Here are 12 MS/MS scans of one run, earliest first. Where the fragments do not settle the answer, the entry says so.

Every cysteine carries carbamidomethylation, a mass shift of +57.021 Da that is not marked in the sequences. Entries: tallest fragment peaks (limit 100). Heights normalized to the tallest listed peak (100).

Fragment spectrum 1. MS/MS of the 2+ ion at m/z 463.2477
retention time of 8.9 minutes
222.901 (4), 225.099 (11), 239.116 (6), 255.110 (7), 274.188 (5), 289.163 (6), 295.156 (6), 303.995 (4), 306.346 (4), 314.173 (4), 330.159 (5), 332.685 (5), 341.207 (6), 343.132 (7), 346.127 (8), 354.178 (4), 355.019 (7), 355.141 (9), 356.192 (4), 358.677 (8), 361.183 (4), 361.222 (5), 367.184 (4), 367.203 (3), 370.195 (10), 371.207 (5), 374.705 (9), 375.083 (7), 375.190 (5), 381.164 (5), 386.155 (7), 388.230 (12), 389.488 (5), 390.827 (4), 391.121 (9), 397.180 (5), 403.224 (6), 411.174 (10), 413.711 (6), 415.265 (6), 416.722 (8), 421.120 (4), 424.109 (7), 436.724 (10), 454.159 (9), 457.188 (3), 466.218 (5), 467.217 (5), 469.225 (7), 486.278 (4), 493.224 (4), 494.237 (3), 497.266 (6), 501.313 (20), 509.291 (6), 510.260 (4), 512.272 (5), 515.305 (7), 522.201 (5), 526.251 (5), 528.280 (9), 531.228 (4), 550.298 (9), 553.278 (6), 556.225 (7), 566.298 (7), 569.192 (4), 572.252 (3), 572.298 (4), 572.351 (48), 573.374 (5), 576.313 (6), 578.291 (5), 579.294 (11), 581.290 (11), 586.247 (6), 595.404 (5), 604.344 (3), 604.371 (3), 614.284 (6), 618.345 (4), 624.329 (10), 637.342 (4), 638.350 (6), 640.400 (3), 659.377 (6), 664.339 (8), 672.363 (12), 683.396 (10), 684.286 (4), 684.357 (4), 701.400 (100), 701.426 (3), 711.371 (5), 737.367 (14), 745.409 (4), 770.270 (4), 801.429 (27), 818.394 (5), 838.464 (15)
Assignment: SHEAIVNR
ID confidence: 99%
Not ruled out: none
Protein's organism: Brucella abortus
Peaks accounted for: b2 at 225.099; y2 at 289.163; int EAI at 314.173; b7-18^2 at 367.184; y3-17 at 371.207; y3 at 388.230; y4 at 501.313; y5 at 572.351; b6 at 637.342; y6-18 at 683.396; y6-17 at 684.357; y6 at 701.400; y7 at 838.464

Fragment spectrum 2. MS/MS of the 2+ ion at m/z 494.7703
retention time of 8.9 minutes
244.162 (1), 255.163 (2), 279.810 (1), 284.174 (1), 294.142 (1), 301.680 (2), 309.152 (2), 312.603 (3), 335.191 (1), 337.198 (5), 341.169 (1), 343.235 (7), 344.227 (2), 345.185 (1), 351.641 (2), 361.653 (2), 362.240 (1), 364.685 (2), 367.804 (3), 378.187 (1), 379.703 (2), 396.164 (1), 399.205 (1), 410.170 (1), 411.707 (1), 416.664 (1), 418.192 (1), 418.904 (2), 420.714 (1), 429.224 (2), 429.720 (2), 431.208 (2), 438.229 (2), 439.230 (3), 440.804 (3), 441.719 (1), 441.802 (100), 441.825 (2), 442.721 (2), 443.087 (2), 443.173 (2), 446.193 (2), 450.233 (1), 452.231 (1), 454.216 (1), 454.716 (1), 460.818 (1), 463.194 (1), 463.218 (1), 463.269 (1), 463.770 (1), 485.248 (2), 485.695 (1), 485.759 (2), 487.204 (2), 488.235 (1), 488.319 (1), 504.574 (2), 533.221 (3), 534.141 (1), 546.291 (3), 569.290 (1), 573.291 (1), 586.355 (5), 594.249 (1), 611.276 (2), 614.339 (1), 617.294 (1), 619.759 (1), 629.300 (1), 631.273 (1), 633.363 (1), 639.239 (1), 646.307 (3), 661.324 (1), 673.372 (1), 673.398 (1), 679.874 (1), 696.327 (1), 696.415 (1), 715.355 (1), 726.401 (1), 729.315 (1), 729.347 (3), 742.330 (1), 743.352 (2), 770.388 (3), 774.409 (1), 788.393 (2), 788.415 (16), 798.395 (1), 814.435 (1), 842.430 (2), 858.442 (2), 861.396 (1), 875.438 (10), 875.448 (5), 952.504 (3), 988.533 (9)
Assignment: LSN(deam)SKDPVK
ID confidence: 99%
Not ruled out: none
Protein's organism: Brucella abortus
Peaks accounted for: y6^2 at 337.198; y3 at 343.235; y8-18^2 at 429.224; y8-17^2 at 429.720; y8^2 at 438.229; p-18^2 at 485.759; y5 at 586.355; b6 at 646.307; y6 at 673.398; b7 at 743.352; y7 at 788.415; a8 at 814.435; b8 at 842.430; y8 at 875.448; p at 988.533

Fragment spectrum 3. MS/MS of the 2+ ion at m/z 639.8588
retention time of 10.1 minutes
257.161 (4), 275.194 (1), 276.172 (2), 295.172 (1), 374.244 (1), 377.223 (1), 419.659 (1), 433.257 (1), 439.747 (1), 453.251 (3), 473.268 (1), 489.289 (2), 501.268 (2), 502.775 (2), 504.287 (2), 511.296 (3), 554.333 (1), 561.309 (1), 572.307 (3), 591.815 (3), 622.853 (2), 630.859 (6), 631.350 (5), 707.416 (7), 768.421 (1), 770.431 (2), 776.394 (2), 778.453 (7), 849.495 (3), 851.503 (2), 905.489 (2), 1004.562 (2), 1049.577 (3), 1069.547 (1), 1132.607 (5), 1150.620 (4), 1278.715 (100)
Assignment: KTEAAAPVHVQK
ID confidence: 99%
Not ruled out: none
Protein's organism: Brucella abortus
Peaks accounted for: y2-18 at 257.161; y3 at 374.244; int PVHV at 433.257; b9^2 at 453.251; b5 at 501.268; b10^2 at 502.775; y4 at 511.296; b6 at 572.307; p-18^2 at 630.859; p-17^2 at 631.350; y6 at 707.416; b8 at 768.421; y7 at 778.453; y8 at 849.495; b9 at 905.489; b10 at 1004.562; y10 at 1049.577; b11 at 1132.607; y11 at 1150.620; p at 1278.715

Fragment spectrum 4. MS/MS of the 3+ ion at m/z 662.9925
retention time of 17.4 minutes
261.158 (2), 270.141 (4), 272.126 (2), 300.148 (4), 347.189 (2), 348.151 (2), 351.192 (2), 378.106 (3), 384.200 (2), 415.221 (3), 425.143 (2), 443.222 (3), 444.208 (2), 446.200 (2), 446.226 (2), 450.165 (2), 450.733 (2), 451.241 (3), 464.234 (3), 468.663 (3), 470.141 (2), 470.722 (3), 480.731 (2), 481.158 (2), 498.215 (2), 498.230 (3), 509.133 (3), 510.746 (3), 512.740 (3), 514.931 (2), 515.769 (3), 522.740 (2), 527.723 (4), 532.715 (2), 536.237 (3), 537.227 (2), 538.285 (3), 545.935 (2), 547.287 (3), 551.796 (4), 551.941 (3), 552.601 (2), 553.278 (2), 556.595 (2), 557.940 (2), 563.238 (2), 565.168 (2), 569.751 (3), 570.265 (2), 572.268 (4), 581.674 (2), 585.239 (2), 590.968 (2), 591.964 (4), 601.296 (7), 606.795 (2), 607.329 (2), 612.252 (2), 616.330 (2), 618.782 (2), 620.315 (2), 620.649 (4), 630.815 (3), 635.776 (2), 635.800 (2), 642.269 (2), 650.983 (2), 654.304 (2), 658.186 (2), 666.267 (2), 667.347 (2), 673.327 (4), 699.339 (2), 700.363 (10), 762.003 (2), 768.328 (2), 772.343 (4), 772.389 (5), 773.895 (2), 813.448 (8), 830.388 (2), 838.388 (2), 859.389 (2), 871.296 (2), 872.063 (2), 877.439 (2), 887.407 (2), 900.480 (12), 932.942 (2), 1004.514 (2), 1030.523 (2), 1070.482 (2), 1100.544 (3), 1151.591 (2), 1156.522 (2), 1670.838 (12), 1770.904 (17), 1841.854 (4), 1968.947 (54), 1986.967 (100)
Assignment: ESVEAKN(deam)QAESLVHSTEK
ID confidence: 60%
Not ruled out: ESVEAKNQ(deam)AESLVHSTEK [25%]; other [15%]
Same sequence; the site is what is uncertain.
Protein's organism: Brucella abortus
Peaks accounted for (top candidate): b8^2 at 444.208; y4-18 at 446.226; y4 at 464.234; b9-18^2 at 470.722; b5-18 at 498.215; y16^3 at 590.968; y5 at 601.296; b12-17^2 at 635.800; y6 at 700.363; y7 at 813.448; y16-17^2 at 877.439; b8 at 887.407; y8 at 900.480; b10-17 at 1070.482; y10 at 1100.544; b11-18 at 1156.522; y16 at 1770.904; p at 1986.967

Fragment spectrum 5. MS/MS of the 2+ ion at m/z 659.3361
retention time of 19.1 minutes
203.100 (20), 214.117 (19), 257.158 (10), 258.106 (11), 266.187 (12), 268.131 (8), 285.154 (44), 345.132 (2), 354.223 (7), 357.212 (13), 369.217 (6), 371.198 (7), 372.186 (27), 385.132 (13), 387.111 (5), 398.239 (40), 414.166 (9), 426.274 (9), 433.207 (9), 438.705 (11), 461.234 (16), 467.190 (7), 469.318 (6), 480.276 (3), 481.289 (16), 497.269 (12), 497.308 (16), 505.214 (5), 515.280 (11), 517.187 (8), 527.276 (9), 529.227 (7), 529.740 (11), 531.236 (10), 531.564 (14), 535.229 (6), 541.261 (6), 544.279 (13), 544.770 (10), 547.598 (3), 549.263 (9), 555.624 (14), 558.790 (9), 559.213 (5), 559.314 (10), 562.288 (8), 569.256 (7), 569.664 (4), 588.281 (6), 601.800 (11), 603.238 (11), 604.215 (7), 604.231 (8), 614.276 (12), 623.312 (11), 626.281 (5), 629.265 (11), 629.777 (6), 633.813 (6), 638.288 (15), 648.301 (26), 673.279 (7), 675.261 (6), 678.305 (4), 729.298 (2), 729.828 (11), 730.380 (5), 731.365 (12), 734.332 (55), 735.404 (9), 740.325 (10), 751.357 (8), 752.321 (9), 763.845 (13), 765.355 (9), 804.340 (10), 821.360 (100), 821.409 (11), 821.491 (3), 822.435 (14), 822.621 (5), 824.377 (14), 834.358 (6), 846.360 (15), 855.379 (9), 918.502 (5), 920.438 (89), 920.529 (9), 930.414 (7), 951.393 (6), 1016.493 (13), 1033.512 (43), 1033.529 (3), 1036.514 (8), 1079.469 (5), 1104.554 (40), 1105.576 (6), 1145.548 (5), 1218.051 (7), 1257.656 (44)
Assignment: no reliable match

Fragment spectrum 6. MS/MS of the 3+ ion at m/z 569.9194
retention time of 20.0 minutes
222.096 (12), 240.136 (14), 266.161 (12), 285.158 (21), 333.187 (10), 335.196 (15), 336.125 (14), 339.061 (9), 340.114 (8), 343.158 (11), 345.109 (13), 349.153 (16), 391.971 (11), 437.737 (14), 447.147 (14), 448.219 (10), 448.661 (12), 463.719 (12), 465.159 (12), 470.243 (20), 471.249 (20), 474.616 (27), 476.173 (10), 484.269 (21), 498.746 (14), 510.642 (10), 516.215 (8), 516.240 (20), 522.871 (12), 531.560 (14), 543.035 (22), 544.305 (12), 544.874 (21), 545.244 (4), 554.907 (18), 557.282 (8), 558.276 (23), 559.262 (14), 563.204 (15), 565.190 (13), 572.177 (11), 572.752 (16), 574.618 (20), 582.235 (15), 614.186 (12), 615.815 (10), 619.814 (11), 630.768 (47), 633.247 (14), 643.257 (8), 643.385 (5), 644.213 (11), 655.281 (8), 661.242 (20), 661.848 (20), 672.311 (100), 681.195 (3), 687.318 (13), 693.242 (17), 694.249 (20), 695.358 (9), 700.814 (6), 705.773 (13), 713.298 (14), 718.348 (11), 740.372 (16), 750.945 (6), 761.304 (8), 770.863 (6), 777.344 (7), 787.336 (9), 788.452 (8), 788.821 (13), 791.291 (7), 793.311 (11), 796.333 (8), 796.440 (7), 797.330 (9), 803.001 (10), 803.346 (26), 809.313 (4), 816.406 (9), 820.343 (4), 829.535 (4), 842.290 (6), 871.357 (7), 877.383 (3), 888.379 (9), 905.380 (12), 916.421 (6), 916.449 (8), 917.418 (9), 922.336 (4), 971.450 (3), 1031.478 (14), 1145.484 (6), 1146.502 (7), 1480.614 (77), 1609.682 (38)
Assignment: VQGYDDNLMN(deam)SHGTR
ID confidence: 99%
Not ruled out: none
Protein's organism: Brucella abortus
Peaks accounted for: b3 at 285.158; y3 at 333.187; int QGY at 349.153; b4 at 448.219; y4 at 470.243; b5-18 at 545.244; y5 at 557.282; y11^2 at 630.768; y6-17 at 655.281; b6-17 at 661.242; y6 at 672.311; y14-17^2 at 796.333; y7 at 803.346; b8-17 at 888.379; y8 at 916.421; y10 at 1145.484; y13 at 1480.614

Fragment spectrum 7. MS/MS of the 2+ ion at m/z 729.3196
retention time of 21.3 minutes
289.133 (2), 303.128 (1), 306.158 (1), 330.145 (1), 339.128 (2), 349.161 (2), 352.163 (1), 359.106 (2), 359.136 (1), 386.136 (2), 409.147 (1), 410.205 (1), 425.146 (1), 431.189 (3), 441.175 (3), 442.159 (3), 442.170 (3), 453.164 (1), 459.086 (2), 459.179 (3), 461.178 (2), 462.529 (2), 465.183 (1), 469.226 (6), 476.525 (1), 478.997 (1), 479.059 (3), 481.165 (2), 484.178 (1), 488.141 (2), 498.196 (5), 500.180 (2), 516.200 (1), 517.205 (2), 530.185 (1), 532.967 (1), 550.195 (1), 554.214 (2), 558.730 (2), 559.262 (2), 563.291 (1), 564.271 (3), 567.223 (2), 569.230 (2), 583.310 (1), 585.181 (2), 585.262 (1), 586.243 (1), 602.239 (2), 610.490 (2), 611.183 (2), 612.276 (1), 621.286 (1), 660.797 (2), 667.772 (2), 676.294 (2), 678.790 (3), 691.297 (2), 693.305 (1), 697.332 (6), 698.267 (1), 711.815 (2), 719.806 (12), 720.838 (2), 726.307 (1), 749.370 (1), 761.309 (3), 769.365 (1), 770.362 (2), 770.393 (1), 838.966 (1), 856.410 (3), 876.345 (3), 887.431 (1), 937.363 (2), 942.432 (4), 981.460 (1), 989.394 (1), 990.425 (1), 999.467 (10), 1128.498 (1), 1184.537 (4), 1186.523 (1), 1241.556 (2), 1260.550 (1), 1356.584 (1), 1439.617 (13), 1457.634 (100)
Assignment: TN(deam)GGQGSSADIYMR
ID confidence: 98%
Not ruled out: none
Protein's organism: Brucella abortus
Peaks accounted for: y2-17 at 289.133; int GSSA at 303.128; y2 at 306.158; a5 at 431.189; b5-18 at 441.175; b5-17 at 442.159; b5 at 459.179; y3 at 469.226; b6-18 at 498.196; b6 at 516.200; y10^2 at 564.271; y12-18^2 at 612.276; y12^2 at 621.286; y13^2 at 678.790; y5 at 697.332; b9 at 761.309; b10 at 876.345; y8 at 942.432; y9-18 at 981.460; y9 at 999.467; y11 at 1184.537; y12 at 1241.556; y13 at 1356.584; p at 1457.634

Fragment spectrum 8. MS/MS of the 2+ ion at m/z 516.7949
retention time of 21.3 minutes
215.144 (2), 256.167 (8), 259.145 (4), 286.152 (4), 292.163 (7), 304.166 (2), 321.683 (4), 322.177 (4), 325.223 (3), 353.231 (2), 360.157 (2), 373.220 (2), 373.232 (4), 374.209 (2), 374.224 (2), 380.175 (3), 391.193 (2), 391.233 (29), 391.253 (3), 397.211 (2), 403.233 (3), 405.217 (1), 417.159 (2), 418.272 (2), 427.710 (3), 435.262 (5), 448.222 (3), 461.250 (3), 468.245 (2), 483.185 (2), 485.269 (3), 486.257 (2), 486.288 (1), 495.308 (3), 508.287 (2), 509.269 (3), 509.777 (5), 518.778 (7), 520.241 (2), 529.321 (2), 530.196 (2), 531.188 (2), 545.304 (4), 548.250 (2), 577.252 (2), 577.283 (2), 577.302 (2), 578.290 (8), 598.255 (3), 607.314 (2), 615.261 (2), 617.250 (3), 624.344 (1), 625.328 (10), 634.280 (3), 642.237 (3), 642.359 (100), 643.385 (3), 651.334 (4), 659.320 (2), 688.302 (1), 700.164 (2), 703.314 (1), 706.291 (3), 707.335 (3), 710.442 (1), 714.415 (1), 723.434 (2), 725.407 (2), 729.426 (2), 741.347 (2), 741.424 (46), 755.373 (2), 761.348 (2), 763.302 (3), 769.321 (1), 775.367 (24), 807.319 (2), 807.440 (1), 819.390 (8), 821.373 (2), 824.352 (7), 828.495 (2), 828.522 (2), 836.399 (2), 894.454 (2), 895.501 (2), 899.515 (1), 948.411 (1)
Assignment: YKVLAPGER
ID confidence: 85%
Not ruled out: other [15%]
Protein's organism: Brucella abortus
Peaks accounted for: y2-18 at 286.152; b2 at 292.163; y2 at 304.166; y6^2 at 321.683; b3-18 at 373.220; b3-17 at 374.209; b3 at 391.233; y8^2 at 435.262; p-17^2 at 508.287; y6-18 at 624.344; y6-17 at 625.328; y6 at 642.359; b7 at 729.426; y7 at 741.424

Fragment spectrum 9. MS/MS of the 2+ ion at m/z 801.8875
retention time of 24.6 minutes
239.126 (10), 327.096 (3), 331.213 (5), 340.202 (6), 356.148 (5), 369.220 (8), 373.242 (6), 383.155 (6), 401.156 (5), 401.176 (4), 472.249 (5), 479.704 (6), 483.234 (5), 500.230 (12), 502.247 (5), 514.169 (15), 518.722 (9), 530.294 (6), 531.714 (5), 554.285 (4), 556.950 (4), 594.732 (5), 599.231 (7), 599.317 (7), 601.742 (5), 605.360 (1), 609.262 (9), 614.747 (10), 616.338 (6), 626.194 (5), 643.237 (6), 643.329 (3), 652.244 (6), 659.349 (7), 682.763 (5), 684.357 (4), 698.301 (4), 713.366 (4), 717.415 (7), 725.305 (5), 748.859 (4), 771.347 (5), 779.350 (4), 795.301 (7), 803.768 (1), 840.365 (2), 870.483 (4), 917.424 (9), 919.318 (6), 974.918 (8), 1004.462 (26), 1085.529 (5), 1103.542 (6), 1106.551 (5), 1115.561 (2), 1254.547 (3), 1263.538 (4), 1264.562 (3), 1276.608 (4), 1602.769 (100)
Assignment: VN(deam)GEVVSEEEAQVGR
ID confidence: 80%
Not ruled out: other [20%]
Peaks accounted for: y3 at 331.213; b4-18 at 383.155; b5 at 500.230; y5 at 530.294; y6 at 659.349; y8 at 917.424; y9 at 1004.462; y10-18 at 1085.529; y10 at 1103.542; b12-18 at 1254.547

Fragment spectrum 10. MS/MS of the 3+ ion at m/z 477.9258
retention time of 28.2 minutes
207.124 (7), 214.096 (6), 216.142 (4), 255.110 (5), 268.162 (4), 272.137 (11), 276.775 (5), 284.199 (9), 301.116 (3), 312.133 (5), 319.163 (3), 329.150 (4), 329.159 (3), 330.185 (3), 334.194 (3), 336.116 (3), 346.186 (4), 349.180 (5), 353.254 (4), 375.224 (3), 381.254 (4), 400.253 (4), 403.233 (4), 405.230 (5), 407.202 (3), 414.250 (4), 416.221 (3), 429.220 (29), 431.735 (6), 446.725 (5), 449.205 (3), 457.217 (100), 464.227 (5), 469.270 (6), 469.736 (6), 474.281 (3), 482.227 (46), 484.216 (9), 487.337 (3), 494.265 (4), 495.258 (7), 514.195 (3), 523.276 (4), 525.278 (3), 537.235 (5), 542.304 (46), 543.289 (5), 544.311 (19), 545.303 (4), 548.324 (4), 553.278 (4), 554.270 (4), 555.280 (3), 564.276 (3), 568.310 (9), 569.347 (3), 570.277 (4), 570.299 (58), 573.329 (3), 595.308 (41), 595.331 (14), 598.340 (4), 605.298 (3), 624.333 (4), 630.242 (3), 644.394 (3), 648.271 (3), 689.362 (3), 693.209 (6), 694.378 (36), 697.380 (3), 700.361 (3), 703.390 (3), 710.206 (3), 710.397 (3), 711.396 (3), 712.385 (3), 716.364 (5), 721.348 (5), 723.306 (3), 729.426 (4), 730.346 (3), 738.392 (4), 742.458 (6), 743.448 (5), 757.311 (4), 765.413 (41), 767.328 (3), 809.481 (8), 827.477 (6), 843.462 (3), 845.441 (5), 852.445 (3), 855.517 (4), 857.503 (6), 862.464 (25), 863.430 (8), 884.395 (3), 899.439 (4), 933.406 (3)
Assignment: RN(deam)GQIPAVIYGDK
ID confidence: 99%
Not ruled out: none
Protein's organism: Brucella abortus
Peaks accounted for: b2-17 at 255.110; b2 at 272.137; int AVI at 284.199; int N(deam)GQ at 301.116; b3-17 at 312.133; y3 at 319.163; b3 at 329.159; int IPAV at 381.254; a4 at 429.220; y8^2 at 431.735; int IYGD at 449.205; b4 at 457.217; y4 at 482.227; a5 at 542.304; int PAVIY at 544.311; b5-17 at 553.278; b5 at 570.299; y5 at 595.308; y6 at 694.378; a7 at 710.397; b7 at 738.392; y7 at 765.413; y8-17 at 845.441; y8 at 862.464

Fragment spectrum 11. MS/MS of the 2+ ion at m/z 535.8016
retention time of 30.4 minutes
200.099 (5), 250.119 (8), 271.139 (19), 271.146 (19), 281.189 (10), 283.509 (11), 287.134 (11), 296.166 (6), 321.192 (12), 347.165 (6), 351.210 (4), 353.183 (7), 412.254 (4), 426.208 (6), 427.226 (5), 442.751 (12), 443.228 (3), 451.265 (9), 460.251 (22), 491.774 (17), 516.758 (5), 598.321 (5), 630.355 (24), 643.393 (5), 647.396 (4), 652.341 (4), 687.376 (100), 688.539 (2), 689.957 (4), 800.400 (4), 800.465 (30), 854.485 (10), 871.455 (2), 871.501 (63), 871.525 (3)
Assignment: AQALGGILN(deam)GR
ID confidence: 90%
Not ruled out: none
Protein's organism: Brucella abortus
Peaks accounted for: b3 at 271.139; y3 at 347.165; y4-17 at 443.228; y4 at 460.251; y10-17^2 at 491.774; y6 at 630.355; y7 at 687.376; y8 at 800.465; y9-17 at 854.485; y9 at 871.501

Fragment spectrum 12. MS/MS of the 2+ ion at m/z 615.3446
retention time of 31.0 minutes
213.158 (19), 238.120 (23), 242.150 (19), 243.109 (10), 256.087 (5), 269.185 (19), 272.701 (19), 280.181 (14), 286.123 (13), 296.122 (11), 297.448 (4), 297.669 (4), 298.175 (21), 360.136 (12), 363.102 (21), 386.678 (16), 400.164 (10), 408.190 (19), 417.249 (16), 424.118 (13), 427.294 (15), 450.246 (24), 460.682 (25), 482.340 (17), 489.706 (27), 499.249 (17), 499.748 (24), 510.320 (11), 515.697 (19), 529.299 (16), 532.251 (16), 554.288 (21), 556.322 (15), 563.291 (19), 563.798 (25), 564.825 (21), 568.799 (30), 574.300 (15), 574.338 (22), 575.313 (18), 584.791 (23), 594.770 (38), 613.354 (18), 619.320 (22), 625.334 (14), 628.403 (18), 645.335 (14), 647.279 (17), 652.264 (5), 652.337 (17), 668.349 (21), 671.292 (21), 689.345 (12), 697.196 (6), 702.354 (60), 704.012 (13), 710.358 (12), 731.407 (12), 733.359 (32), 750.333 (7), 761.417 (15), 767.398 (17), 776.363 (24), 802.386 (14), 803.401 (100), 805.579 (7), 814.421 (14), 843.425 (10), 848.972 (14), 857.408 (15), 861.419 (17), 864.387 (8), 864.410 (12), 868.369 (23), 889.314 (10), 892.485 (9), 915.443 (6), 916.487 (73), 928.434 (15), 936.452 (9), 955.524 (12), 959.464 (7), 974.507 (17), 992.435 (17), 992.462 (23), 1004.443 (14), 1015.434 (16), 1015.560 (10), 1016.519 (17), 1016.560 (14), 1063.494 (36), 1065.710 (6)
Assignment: TLVLTGAN(deam)GGIGR
ID confidence: 85%
Not ruled out: other [15%]
Protein's organism: Brucella abortus
Peaks accounted for: b4 at 427.294; y12^2 at 564.825; y6 at 574.300; y7 at 645.335; y8 at 702.354; y9 at 803.401; y10 at 916.487; y11 at 1015.560

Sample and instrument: Material from Brucella abortus was analysed. Sample details: material: cell lysate; extract: Strep-tag affinity pull-down of MpcA (MagStrep XT beads). Protease for the digest: trypsin. The peptides were measured on timsTOF Pro.